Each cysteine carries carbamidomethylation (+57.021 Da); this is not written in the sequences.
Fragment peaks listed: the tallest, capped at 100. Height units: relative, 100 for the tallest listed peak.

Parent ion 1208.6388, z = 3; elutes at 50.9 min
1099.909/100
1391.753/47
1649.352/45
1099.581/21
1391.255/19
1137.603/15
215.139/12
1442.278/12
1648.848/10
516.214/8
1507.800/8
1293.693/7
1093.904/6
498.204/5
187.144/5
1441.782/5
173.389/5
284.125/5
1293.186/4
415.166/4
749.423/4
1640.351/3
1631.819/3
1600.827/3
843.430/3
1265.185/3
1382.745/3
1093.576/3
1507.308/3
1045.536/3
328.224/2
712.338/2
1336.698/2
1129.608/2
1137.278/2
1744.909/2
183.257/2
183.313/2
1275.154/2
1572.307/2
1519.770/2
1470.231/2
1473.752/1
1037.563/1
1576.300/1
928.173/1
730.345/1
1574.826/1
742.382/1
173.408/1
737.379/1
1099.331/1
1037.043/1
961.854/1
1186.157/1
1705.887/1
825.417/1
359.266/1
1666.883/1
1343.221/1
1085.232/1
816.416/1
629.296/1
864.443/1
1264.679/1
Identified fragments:
359.266 → y3 +VLK
749.423 → y6 +QFD
864.443 → y7 +D
1336.698 → y11
1473.752 → y12 +H
737.379 → y12^2+
1631.819 → y14 +GT
816.416 → y14^2+
1744.909 → y15 +I
1037.043 → y18^2+ +TNI
1093.576 → y19^2+ +L
1264.679 → y23^2+
1293.186 → y24^2+ +G
1391.255 → y26^2+ +PV
1441.782 → y27^2+ +T
1507.308 → y28^2+ +M
1648.848 → y31^2+ +PGE
215.139 → b2 +TL
328.224 → b3 +I
742.382 → b7
843.430 → b8 +T
1382.745 → y26-17^2+
1640.351 → y31-17^2+
825.417 → b8-18
187.144 → a2
284.125 → internal PGE
415.166 → internal PGEM
516.214 → internal PGEMT
1265.185 → y23^2+ iso1
1293.693 → y24^2+ iso1
1391.753 → y26^2+ iso1
1442.278 → y27^2+ iso1
1507.800 → y28^2+ iso1
Top candidate: TLIPGEMTPVGGTIALTNIIGTHEPFVDQFDVLK (0.90)
Modified residues: none
Formula: C165H263N39O50S
Theoretical neutral mass: 3622.8957 Da
Precursor mass error: -0.3 ppm
Share of listed intensity explained: 44%
Precursor neutral mass: 3622.895 Da

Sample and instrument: Source organism: Ferrimicrobium acidiphilum DSM 19497. The study asks which respiratory proteins let the acidophilic actinobacterium Ferrimicrobium acidiphilum oxidise extracellular ferrous iron, combining in situ absorbance kinetics on intact cells with genomic and proteomic analysis. For the proteome, a single cell pellet was digested and fractionated offline into 12 fractions, each analysed by LC-MS/MS. Experimental condition: run type: fraction series; strain: DSM 19497; material: cells; fraction: basic reverse phase fraction 04. Peptides were generated by digestion with trypsin. MS instrument: Orbitrap Fusion | fragmentation: HCD.